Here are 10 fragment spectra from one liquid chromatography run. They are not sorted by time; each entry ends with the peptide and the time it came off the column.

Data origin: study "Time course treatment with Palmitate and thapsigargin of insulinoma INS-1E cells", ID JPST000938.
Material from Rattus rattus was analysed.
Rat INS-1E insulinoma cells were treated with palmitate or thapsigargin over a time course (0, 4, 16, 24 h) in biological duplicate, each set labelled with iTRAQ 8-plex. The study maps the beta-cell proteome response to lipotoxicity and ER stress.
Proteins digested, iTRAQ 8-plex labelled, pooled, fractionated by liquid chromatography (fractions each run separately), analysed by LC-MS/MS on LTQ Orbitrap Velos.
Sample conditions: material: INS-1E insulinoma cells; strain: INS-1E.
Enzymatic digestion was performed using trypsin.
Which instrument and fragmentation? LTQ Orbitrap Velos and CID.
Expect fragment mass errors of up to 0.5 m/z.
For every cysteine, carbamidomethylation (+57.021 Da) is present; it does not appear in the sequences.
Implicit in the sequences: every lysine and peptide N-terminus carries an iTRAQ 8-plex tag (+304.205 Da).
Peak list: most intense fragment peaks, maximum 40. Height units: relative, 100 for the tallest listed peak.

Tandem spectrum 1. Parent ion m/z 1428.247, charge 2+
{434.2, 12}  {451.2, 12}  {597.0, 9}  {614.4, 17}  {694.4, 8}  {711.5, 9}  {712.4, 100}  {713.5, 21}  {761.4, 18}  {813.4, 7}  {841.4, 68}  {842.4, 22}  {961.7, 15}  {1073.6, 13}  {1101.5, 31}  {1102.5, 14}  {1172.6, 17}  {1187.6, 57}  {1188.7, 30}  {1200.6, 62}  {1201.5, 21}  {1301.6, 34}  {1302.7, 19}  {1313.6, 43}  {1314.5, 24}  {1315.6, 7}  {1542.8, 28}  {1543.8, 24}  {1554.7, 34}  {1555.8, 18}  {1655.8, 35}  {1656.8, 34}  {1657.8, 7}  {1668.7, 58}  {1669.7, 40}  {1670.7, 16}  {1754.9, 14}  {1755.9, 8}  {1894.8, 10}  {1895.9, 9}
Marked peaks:
434.2 → b1+
451.2 → y1+
614.4 → y2+
694.4 → b3-H2O+
712.4 → b3+
713.5 → b3+ isotope
761.4 → y3+
813.4 → a4+
841.4 → b4+
842.4 → b4+ isotope
961.7 → y5+
1073.6 → y6-NH3+
1101.5 → b6+
1102.5 → b6+ isotope
1172.6 → a7+
1187.6 → y7+
1188.7 → y7+ isotope
1200.6 → b7+
1201.5 → b7+ isotope
1301.6 → y8+
1302.7 → y8+ isotope
1313.6 → b8+
1314.5 → b8+ isotope
1542.8 → y10+
1543.8 → y10+ isotope
1554.7 → b10+
1555.8 → b10+ isotope
1655.8 → y11+
1656.8 → y11+ isotope
1668.7 → b11+
1669.7 → b11+ isotope
1754.9 → y12+
1755.9 → y12+ isotope
1894.8 → b13+
1895.9 → b13+ isotope
Interpretation: EYDEPYVLLQNPESLFYK
P(correct): 0.99
Alternative assignments: nothing close
Eluted at 84.9 min

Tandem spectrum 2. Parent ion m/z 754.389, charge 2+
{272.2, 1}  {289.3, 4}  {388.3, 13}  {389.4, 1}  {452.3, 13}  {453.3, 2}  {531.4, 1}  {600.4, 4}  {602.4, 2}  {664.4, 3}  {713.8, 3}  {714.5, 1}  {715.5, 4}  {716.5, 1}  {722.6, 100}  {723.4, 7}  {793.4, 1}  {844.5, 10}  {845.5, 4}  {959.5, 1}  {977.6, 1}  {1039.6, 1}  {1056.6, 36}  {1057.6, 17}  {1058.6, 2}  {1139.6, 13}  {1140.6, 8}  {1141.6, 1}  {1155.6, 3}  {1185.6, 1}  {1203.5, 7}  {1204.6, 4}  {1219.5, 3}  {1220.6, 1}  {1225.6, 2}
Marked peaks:
289.3 → y2+
452.3 → b1+
453.3 → b1+ isotope
602.4 → y5+
664.4 → b3+
715.5 → y6+
716.5 → y6+ isotope
793.4 → b4+
844.5 → y7+
845.5 → y7+ isotope
977.6 → b6+
1056.6 → y9+
1057.6 → y9+ isotope
1219.5 → b8+
1220.6 → b8+ isotope
Interpretation: M(+15.99)PDELALENR
P(correct): 0.99
Alternative assignments: nothing close
Eluted at 45.0 min

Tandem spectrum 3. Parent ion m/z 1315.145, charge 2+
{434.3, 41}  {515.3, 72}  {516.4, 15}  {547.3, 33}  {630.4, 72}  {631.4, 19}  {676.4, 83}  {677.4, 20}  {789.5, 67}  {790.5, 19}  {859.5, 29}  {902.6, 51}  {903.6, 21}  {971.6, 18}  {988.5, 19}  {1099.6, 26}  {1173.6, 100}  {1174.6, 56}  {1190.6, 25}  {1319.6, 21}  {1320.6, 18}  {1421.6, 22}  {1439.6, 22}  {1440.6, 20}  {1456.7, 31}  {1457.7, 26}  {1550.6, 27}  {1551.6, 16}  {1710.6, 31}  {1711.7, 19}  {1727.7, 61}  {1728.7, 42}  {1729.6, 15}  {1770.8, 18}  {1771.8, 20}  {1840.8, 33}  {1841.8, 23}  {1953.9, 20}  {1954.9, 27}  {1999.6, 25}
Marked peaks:
434.3 → b1+
515.3 → y4+
516.4 → y4+ isotope
547.3 → b2+
630.4 → y5+
631.4 → y5+ isotope
676.4 → b3+
677.4 → b3+ isotope
789.5 → b4+
790.5 → b4+ isotope
859.5 → y7+
902.6 → b5+
903.6 → b5+ isotope
988.5 → y8+
1099.6 → y9-NH3+
1173.6 → y10+
1174.6 → y10+ isotope
1190.6 → b7+
1319.6 → b8+
1320.6 → b8+ isotope
1421.6 → y12-H2O+
1439.6 → y12+
1440.6 → y12+ isotope
1456.7 → b9+
1457.7 → b9+ isotope
1550.6 → y13-NH3+
1551.6 → y13-NH3+ isotope
1727.7 → y14+
1728.7 → y14+ isotope
1770.8 → b12+
1771.8 → b12+ isotope
1840.8 → y15+
1841.8 → y15+ isotope
1953.9 → y16+
1954.9 → y16+ isotope
Interpretation: EIELLCQEHGQENDDLVQR
P(correct): 0.99
Alternative assignments: nothing close
Eluted at 60.5 min

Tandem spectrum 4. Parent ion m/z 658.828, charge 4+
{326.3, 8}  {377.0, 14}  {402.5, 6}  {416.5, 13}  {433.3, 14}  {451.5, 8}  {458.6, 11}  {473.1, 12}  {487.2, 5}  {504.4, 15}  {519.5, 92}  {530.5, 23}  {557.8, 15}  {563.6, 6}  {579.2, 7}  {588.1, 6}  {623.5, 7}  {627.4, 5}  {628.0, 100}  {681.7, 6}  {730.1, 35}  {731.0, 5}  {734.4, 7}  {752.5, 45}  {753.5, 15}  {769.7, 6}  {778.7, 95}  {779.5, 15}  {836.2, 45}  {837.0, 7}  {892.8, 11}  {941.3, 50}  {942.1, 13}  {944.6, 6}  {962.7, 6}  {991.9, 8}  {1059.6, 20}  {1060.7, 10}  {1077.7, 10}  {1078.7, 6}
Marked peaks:
326.3 → b3++
377.0 → b4++
433.3 → b1+
504.4 → b2+
519.5 → y16+++
530.5 → y10++
623.5 → a3+
628.0 → y19+++
730.1 → y15++
734.4 → b4-H2O+
778.7 → y16++
836.2 → y17++ or b14-H2O++
892.8 → y18++
941.3 → y19++
962.7 → b6+
1059.6 → y10+ or b7-H2O+
1077.7 → b7+
1078.7 → b7+ isotope
Interpretation: QAFTPIDPPSGSADASPAGDRDR
P(correct): 0.99
Alternative assignments: nothing close
Eluted at 50.3 min

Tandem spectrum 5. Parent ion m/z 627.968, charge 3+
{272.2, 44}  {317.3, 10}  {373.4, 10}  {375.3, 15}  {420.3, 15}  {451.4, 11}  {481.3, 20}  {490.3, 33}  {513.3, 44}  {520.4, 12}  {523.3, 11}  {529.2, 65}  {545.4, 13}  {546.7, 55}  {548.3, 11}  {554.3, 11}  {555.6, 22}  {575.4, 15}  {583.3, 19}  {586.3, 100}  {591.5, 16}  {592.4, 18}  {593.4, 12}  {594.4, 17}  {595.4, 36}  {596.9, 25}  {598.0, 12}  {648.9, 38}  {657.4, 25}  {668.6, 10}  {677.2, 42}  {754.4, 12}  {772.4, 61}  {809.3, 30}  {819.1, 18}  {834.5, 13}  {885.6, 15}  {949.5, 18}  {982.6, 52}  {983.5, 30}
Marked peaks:
375.3 → y3+
529.2 → y5+
546.7 → b7-H2O++
586.3 → y6+
592.4 → y12-H2O++
594.4 → b2+
648.9 → b9++
657.4 → y7+
668.6 → b10-H2O++
677.2 → b10++
754.4 → b12++ or y8-H2O+
772.4 → y8+
809.3 → b4+
819.1 → b13++
885.6 → y9+
Interpretation: CESQSTLDAGPGEAR
P(correct): 0.99
Alternative assignments: nothing close
Eluted at 17.6 min

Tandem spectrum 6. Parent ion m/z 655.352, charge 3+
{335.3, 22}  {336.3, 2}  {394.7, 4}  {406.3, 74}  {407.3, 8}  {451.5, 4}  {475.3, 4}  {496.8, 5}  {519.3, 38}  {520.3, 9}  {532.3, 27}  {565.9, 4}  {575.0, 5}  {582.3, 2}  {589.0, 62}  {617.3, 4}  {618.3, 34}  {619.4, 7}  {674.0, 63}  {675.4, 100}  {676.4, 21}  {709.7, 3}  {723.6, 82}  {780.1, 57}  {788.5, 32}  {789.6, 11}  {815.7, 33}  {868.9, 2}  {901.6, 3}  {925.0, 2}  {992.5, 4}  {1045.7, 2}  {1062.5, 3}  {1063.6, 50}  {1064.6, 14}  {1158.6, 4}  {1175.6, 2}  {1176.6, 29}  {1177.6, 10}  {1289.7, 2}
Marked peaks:
335.3 → y2+
394.7 → y7++
406.3 → y3+
407.3 → y3+ isotope
451.5 → y8++
475.3 → b2+
496.8 → b7++
519.3 → y4+
520.3 → y4+ isotope
532.3 → b3+ or b8++
589.0 → b9++
618.3 → y5+
619.4 → y5+ isotope
674.0 → b11++
675.4 → y6+
676.4 → y6+ isotope
723.6 → b12++
780.1 → b13++
788.5 → y7+
789.6 → y7+ isotope
815.7 → b14++
901.6 → y8+
992.5 → b7+
1063.6 → b8+
1064.6 → b8+ isotope
1158.6 → b9-H2O+
1176.6 → b9+
1177.6 → b9+ isotope
1289.7 → b10+
Interpretation: GLGTDEDAIIGVLACR
P(correct): 0.99
Alternative assignments: nothing close
Eluted at 77.8 min

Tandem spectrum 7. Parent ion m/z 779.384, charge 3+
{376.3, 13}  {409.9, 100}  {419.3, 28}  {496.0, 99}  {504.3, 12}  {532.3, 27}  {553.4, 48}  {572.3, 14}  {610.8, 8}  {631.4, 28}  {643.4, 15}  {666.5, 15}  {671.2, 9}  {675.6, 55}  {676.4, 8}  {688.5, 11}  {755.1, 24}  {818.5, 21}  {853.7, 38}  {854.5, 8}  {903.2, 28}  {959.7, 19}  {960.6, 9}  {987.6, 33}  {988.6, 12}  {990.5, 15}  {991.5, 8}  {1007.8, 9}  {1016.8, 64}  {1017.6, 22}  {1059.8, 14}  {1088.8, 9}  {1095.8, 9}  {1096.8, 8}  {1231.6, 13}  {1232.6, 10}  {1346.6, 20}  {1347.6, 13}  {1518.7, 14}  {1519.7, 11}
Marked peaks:
376.3 → y4+
409.9 → y9++
419.3 → b1+
496.0 → y11++
504.3 → a2+
532.3 → y5+ or b2+
553.4 → y12++
572.3 → y6-NH3+
610.8 → y13++
631.4 → b3+
643.4 → y7-NH3+
666.5 → y14-H2O++
675.6 → y14++
688.5 → b4+
818.5 → y9+
853.7 → y18++
903.2 → b16++ or y19++
959.7 → y20++
987.6 → b7+
988.6 → b7+ isotope
990.5 → y11+
991.5 → y11+ isotope
1231.6 → b9+
1232.6 → b9+ isotope
1346.6 → b10+
1347.6 → b10+ isotope
1518.7 → b12+
1519.7 → b12+ isotope
Interpretation: NLVGALDEDDGDSAAGRGSGR
P(correct): 0.99
Alternative assignments: nothing close
Eluted at 51.1 min

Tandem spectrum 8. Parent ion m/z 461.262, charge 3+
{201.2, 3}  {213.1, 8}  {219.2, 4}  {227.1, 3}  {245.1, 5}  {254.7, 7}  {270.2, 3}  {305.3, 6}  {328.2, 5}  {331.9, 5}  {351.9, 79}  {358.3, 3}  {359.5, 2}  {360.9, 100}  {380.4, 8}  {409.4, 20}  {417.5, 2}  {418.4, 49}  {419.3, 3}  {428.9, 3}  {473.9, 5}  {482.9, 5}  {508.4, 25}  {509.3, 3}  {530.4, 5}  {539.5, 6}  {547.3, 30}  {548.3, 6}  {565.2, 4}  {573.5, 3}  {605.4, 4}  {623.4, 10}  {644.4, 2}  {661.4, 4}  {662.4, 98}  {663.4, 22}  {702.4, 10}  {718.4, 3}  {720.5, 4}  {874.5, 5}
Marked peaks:
254.7 → y2++
351.9 → y4-H2O++
360.9 → y4++
380.4 → b4++
409.4 → y5-H2O++
418.4 → y5++ or b1+
482.9 → y6++
508.4 → y2+
509.3 → y2+ isotope
547.3 → b2+
548.3 → b2+ isotope
605.4 → y3-H2O+
623.4 → y3+
644.4 → b3-H2O+
662.4 → b3+
663.4 → b3+ isotope
702.4 → y4-H2O+
720.5 → y4+
874.5 → b5+
Interpretation: LEDPDGK
P(correct): 0.99
Alternative assignments: nothing close
Eluted at 28.4 min

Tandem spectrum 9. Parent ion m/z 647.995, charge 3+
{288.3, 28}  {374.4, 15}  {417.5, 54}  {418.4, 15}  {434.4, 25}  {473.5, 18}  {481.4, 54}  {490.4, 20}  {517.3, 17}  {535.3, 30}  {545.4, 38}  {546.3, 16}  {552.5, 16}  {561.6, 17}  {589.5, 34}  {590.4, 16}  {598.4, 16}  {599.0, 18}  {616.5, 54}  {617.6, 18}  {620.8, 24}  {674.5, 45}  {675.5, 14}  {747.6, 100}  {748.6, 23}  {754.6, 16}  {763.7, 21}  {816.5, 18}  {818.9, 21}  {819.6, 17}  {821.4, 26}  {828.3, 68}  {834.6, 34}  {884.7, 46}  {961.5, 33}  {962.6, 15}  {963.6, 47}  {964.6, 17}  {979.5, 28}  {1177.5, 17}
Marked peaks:
288.3 → y2+
374.4 → b4++
417.5 → y3+
418.4 → y3+ isotope
434.4 → b1+
490.4 → y8++
517.3 → b2-H2O+
535.3 → b2+
545.4 → y4+
546.3 → y4+ isotope
552.5 → b8-H2O++
561.6 → b8++
589.5 → y10-H2O++
598.4 → y10++
616.5 → b3-H2O+
617.6 → b3-H2O+ isotope
674.5 → y5+
675.5 → y5+ isotope
747.6 → b4+
748.6 → b4+ isotope
754.6 → b11-H2O++
763.7 → b11++
816.5 → b5-H2O+
818.9 → b12-H2O++
821.4 → y6+
828.3 → b12++
834.6 → b5+
884.7 → b13++
963.6 → b6+
964.6 → b6+ isotope
979.5 → y8+
Interpretation: ETVLSEGTM(+15.99)EQELR
P(correct): 0.99
Alternative assignments: nothing close
Eluted at 53.2 min

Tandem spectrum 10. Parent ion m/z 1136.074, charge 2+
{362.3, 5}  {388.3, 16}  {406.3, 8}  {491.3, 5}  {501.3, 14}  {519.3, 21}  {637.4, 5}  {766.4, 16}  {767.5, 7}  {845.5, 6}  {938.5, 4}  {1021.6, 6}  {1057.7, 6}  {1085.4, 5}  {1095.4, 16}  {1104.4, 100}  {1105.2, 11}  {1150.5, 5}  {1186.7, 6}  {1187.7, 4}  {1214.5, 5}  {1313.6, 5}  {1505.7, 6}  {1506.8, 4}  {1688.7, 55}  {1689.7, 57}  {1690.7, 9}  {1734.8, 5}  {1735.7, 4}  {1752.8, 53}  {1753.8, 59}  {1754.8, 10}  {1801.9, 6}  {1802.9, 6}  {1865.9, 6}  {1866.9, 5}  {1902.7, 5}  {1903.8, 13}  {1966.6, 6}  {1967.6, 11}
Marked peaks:
406.3 → b1+
491.3 → a2+
501.3 → b2-H2O+
519.3 → b2+
637.4 → y5+
766.4 → y6+
767.5 → y6+ isotope
845.5 → b6+
938.5 → y8+
1057.7 → b8+
1085.4 → y9+
1186.7 → b9+
1187.7 → b9+ isotope
1214.5 → y10+
1313.6 → y11+
1505.7 → b12+
1506.8 → b12+ isotope
1734.8 → y16-H2O+
1752.8 → y16+
1753.8 → y16+ isotope
1865.9 → y17+
1866.9 → y17+ isotope
Interpretation: TIPGTALVEM(+15.99)GDEYAVER
P(correct): 0.99
Alternative assignments: nothing close
Eluted at 66.4 min